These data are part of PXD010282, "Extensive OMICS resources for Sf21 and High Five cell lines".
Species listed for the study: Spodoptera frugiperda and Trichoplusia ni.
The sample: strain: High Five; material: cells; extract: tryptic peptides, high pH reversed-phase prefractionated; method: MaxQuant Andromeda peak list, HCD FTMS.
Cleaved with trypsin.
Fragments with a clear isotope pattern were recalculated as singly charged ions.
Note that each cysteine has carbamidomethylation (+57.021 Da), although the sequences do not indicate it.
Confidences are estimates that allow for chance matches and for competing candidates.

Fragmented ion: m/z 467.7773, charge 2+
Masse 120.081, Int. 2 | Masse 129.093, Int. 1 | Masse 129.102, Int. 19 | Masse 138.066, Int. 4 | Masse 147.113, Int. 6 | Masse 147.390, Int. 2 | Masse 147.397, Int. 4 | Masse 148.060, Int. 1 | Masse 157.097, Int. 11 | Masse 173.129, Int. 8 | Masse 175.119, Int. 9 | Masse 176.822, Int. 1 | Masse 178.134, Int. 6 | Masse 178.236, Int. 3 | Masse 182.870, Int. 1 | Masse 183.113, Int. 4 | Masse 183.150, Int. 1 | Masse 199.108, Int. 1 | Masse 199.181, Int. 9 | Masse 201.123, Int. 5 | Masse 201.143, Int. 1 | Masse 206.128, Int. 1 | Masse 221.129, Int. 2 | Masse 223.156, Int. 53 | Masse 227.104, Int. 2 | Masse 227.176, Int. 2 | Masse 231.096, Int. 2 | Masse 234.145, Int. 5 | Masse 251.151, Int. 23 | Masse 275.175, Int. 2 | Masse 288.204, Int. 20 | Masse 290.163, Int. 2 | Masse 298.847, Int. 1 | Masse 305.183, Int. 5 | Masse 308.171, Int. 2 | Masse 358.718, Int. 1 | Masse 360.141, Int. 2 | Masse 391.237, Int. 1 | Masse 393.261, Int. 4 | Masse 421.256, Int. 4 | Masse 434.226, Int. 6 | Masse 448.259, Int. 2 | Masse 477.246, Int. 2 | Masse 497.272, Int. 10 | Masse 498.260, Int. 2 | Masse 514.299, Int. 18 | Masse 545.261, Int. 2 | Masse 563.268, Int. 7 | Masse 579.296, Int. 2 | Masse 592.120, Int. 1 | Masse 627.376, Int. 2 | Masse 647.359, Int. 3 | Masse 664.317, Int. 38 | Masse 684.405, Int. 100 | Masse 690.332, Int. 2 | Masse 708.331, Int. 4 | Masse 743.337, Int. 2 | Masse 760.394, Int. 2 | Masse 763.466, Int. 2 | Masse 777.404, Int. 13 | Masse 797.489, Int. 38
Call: HIGIPEIR
P(correct): 99%
Theoretical neutral mass: 933.5396 Da
Explained intensity: 58%
Backbone bonds with an ion: 6 of 7
Neutral mass: 933.540 Da
Assigned peaks: {"684.405": "y6", "223.156": "a2", "797.489": "y7", "251.151": "b2", "288.204": "y2", "514.299": "y4", "497.272": "y4-NH3", "175.119": "y1", "421.256": "b4", "393.261": "a4", "227.104": "int. PE", "290.163": "b3-H2O", "308.171": "b3", "199.108": "int. PE-CO"}